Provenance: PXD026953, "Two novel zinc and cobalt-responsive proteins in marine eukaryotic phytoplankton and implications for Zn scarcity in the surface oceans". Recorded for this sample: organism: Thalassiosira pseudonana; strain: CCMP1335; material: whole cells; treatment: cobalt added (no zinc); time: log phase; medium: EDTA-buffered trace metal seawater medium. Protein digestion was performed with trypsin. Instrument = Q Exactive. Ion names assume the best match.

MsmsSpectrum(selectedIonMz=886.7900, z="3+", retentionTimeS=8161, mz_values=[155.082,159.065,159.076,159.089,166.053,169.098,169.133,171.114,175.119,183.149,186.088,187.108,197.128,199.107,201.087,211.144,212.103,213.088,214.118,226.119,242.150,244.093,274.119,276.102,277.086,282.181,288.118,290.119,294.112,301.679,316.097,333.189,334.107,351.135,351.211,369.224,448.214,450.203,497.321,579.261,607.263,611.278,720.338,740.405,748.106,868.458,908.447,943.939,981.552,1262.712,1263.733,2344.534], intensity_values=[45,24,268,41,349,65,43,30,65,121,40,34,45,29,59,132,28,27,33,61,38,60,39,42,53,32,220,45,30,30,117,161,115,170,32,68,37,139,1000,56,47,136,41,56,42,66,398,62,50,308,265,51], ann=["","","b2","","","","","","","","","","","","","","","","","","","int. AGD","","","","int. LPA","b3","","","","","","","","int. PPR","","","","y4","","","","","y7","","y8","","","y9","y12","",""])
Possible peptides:
  SAEYSATAIQNM[Oxidation]LPAILQAGDPPRK - very likely, 90%
PTMs: oxidation on M12 | Chemical formula: C115H188N32O38S | Monoisotopic mass: 2657.3483 Da | Precursor error: -0.0 ppm | Share of listed intensity explained: 38% | Backbone bonds with an ion: 7 of 24 | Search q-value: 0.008